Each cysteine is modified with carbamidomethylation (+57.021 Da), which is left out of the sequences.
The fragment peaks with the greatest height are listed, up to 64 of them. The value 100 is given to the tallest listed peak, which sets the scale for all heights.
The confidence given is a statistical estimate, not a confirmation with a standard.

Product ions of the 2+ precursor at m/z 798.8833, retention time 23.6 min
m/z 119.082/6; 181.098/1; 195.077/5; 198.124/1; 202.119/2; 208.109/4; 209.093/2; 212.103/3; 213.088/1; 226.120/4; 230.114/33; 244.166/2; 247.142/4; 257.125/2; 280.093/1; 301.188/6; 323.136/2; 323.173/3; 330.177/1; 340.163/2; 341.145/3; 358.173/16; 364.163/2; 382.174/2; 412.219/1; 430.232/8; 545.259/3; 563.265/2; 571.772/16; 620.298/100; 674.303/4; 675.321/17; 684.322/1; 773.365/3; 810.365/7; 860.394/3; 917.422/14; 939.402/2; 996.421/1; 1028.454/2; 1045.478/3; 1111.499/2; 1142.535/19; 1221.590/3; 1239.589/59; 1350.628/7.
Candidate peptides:
1) TQQPPQGSVEDEGPK (prob. 0.99)
Monoisotopic mass: 1595.7427 Da | Mass error: +5.8 ppm | Protein: NHS-like protein 2 (NHSL2, Q5HYW2) | Neutral mass: 1595.752 Da | Residues whose order the peaks leave open: T1-Q2, P14-K15
Fragment assignments:
int(QP-CO)	198.124
a2	202.119
b2-H2O	212.103
b2-NH3	213.088
int(QP)	226.120
b2	230.114
y2	244.166
int(QQ)	257.125
y3	301.188
int(QPP)	323.173
a3	330.177
b3-H2O	340.163
b3-NH3	341.145
b3	358.173
y4-H2O	412.219
y4	430.232
y5	545.259
y11++	571.772
y12++	620.298
y6	674.303
y13-H2O++	675.321
y13++	684.322
y7	773.365
y8	860.394
y9	917.422
y10-NH3	1028.454
y10	1045.478
y11	1142.535
y12-H2O	1221.590
y12	1239.589
y13-NH3	1350.628

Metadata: Taxon: Homo sapiens. Peptides were fragmented with HCD.